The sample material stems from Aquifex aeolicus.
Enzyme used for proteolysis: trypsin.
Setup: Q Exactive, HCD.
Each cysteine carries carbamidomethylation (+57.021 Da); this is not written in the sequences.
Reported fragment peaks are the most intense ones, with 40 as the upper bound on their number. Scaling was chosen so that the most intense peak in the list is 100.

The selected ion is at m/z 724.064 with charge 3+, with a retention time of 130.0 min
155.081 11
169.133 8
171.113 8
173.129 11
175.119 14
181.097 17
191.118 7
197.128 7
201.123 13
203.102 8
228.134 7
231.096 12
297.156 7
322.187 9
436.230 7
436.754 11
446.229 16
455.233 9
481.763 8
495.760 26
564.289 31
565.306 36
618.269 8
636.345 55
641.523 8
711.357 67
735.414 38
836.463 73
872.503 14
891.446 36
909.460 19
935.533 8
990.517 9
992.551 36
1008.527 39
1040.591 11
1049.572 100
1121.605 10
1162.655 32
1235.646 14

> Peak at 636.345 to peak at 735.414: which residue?
Peak-to-peak difference 99.069; matches valine (V), residue mass 99.068.

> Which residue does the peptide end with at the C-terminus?
That is arginine (R).

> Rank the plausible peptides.
HNLAQFPTVIGGVTVAYNLR (very high, 99%)

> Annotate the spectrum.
{"175.119": "y1", "565.306": "y4", "636.345": "y5", "735.414": "y6", "836.463": "y7", "935.533": "y8", "992.551": "y9", "1049.572": "y10", "1162.655": "y11", "436.230": "b4", "564.289": "b5", "711.357": "b6", "909.460": "b8", "455.233": "b8²⁺", "1008.527": "b9", "1121.605": "b10", "1235.646": "b12", "891.446": "b8-H2O", "446.229": "b8-H2O²⁺", "990.517": "b9-H2O", "495.760": "b9-H2O²⁺", "171.113": "internal IG", "173.129": "internal TV-CO", "201.123": "internal TV", "228.134": "internal NL"}

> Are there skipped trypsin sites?
None.

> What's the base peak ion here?
At m/z 1049.572 the ion is y10, which denotes the last 10 residues (GGVTVAYNLR), charge 1+.

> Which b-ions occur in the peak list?
b4, b5, b6, b8, b9, b10 and b12.